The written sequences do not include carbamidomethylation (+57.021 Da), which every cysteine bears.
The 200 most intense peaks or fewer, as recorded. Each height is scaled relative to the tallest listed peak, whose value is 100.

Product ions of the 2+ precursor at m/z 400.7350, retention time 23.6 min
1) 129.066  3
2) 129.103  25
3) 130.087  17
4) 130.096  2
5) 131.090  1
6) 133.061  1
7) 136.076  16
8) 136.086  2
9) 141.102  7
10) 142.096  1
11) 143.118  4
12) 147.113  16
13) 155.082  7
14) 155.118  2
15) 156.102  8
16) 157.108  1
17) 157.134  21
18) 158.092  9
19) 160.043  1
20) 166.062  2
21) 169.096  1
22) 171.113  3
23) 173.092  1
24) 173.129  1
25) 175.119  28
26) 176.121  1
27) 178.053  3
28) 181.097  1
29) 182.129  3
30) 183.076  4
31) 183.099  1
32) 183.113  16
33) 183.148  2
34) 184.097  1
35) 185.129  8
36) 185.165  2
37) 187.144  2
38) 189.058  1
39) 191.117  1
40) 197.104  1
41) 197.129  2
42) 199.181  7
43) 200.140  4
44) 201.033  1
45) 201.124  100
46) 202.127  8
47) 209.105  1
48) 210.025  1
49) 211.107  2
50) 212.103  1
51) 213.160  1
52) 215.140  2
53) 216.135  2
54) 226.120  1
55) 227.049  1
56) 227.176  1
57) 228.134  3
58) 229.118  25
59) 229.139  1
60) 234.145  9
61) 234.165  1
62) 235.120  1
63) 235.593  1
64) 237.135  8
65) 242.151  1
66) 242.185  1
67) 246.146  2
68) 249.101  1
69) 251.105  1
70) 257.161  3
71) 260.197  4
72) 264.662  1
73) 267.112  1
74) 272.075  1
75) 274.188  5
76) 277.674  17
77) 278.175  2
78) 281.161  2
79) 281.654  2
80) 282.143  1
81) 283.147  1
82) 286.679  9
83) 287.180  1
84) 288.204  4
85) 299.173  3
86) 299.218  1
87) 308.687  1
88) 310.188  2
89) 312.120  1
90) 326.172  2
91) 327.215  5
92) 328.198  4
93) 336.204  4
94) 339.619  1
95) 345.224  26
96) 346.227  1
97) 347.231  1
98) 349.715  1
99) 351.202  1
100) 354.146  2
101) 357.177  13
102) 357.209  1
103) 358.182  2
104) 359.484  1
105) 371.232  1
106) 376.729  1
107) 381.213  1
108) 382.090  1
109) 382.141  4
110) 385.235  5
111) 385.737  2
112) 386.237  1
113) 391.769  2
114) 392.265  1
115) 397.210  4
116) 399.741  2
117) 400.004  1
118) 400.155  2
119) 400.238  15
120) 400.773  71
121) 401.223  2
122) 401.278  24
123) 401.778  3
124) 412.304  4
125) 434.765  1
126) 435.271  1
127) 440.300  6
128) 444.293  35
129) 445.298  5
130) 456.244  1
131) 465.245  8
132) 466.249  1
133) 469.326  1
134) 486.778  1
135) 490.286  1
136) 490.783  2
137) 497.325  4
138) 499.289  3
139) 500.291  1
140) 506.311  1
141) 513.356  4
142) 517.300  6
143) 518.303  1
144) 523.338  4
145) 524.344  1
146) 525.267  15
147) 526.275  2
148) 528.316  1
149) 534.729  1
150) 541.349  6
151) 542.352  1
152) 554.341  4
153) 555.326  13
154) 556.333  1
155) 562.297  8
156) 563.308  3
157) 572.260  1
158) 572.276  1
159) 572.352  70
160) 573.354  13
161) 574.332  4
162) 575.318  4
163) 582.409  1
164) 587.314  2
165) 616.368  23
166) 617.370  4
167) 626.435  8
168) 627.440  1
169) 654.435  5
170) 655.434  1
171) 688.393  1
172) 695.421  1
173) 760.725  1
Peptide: DIQVAVR
Estimated probability: 0.99
Other possibilities: n/a
Molecular formula: C34H61N11O11
Bonds covered: 5 of 6
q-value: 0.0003
Protein match: Histone H2B.v3 (H2Bv3, Q54LP8)
Location: 119-125
Taxon: Dictyostelium discoideum
Precursor neutral mass: 799.455 Da
Matched peaks: internal VA-CO = 143.118, y1-H2O+ = 157.108, y1-NH3+ = 158.092, internal VA = 171.113, y1+ = 175.119, y1+ isotope = 176.121, internal QV-CO = 200.140, a2+ = 201.124, a2+ isotope = 202.127, b2-H2O+ = 211.107, internal QV = 228.134, b2+ = 229.118, internal QV isotope = 229.139, internal IQ = 242.151, y2-NH3+ = 257.161, y2+ = 274.188, y5++ = 286.679, y5++ isotope = 287.180, internal QVA = 299.173, y3-H2O+ = 327.215, y3-NH3+ = 328.198, y3+ = 345.224, y3+ isotope = 346.227, b3+ = 357.177, b3+ isotope = 358.182, y4+ = 444.293, y4+ isotope = 445.298, b4+ = 456.244, y5-NH3+ = 555.326, y5-NH3+ isotope = 556.333, y5+ = 572.352, y5+ isotope = 573.354

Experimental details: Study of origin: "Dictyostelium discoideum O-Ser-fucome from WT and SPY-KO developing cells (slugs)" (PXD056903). The sample was prepared from Dictyostelium discoideum. The sample: strain: AX3; genotype: wild type; treatment: immunoprecipitation with anti-O-Ser-fucose antibody; extract: anti-FOS immunoprecipitate. enzyme=trypsin. Spectra were recorded on Q Exactive Plus using HCD fragmentation.